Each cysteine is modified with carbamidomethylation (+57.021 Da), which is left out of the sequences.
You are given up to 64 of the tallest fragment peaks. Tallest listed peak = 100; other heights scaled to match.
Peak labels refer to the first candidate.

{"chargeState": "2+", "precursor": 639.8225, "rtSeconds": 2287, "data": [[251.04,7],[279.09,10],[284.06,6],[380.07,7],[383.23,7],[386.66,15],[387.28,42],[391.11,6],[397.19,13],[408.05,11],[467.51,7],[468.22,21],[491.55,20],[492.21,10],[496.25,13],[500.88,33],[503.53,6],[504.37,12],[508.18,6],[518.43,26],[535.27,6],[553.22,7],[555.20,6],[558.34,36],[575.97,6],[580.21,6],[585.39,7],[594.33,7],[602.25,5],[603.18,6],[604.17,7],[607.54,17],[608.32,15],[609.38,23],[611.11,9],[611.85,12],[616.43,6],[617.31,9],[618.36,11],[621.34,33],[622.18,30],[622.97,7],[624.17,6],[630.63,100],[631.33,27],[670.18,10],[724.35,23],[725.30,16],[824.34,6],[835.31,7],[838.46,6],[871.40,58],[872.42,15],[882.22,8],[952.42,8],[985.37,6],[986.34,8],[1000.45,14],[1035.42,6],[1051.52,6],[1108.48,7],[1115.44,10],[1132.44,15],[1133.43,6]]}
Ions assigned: 284.06 is y(2) +HK, 397.19 is y(3) +L, 496.25 is y(4) +V, 609.38 is y(5) +L, 724.35 is y(6) +D, 871.40 is y(7) +F, 1000.45 is y(8) +E, 500.88 is y(8)^2+, 1115.44 is y(9) +D, 558.34 is y(9)^2+, 279.09 is b(2) +YD, 408.05 is b(3) +E, 555.20 is b(4) +F, 670.18 is b(5) +D, 882.22 is b(7) +LV, 1132.44 is b(9) +LH, 251.04 is a(2), 630.63 is parent-H2O^2+, 872.42 is y(7) M+1, 1133.43 is b(9) M+1
ID: YDEFDLVLHK - confident
Error: +1.0 ppm
Intensity explained: 46%
Cleavages seen: 9 of 9
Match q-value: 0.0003
Order not shown by the fragments: none

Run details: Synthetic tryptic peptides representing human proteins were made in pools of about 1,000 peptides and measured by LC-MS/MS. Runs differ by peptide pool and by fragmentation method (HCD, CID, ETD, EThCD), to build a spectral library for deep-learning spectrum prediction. Recorded for this sample: run type: standard; material: synthetic tryptic peptide pool. Spectra from Orbitrap Fusion ETD, fragmentation method CID. Expect fragment mass errors of up to 0.5 m/z. Origin: chemical peptide synthesis.